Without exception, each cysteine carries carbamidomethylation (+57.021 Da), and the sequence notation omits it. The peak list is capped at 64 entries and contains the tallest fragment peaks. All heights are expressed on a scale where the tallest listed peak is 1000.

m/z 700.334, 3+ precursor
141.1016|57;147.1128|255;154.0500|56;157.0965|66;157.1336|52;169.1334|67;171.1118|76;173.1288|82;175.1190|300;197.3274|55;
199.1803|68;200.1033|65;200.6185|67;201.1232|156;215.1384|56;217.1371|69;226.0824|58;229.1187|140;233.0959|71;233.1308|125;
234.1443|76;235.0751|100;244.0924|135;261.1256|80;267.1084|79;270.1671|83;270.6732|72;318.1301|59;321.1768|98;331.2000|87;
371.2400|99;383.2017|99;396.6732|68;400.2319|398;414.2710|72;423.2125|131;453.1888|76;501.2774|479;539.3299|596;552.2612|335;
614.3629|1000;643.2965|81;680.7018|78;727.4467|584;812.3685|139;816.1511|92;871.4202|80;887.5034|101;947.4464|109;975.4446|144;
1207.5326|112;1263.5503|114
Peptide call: VWHEPYYYSM[+15.9949]IITPQR, probability 0.90
Mods: oxidation on M10
Molecular formula: C99H139N23O26S
Calculated monoisotopic mass: 2097.9982 Da
Share of listed intensity explained: 57%
Bond coverage: 9 of 15
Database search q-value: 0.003
Protein: Alkylphosphonate ABC transporter (B9G79_14220, A0A1Z3NAY7)
Location: 109-124
Precursor neutral mass: 2097.980 Da
Residues whose order the peaks leave open: V1-H3, P5-Y6, Y8-M10, P14-Q15
Peak annotations:
141.1016|57 (unassigned);147.1128|255 (unassigned);154.0500|56 (unassigned);157.0965|66 (unassigned);157.1336|52 (unassigned);169.1334|67 (unassigned);171.1118|76 (unassigned);173.1288|82 (unassigned);175.1190|300 (y1);197.3274|55 (unassigned);
199.1803|68 (unassigned);200.1033|65 (unassigned);200.6185|67 (y3 2+);201.1232|156 (unassigned);215.1384|56 (IT internal);217.1371|69 (unassigned);226.0824|58 (unassigned);229.1187|140 (unassigned);233.0959|71 (unassigned);233.1308|125 (PY-CO internal);
234.1443|76 (unassigned);235.0751|100 (SM[+15.9949] internal);244.0924|135 (unassigned);261.1256|80 (PY internal);267.1084|79 (HE internal);270.1671|83 (unassigned);270.6732|72 (unassigned);318.1301|59 (unassigned);321.1768|98 (unassigned);331.2000|87 (unassigned);
371.2400|99 (unassigned);383.2017|99 (y3-NH3);396.6732|68 (unassigned);400.2319|398 (y3);414.2710|72 (unassigned);423.2125|131 (b3);453.1888|76 (WHE internal);501.2774|479 (y4);539.3299|596 (unassigned);552.2612|335 (b4);
614.3629|1000 (y5);643.2965|81 (unassigned);680.7018|78 (unassigned);727.4467|584 (y6);812.3685|139 (b6);816.1511|92 (unassigned);871.4202|80 (unassigned);887.5034|101 (unassigned);947.4464|109 (a7);975.4446|144 (b7);
1207.5326|112 (b9-H2O);1263.5503|114 (unassigned)

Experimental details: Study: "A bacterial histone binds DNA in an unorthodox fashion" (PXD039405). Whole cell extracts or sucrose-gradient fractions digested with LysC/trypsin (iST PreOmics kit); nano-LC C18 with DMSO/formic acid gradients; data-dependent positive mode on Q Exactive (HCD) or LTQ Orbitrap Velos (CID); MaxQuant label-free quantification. The sample: organism: Bdellovibrio bacteriovorus; material: cells; extract: whole cell extract; method: Q Exactive, HCD, 120 min gradient. Digestion was done with trypsin. Ion dissociation was performed by HCD.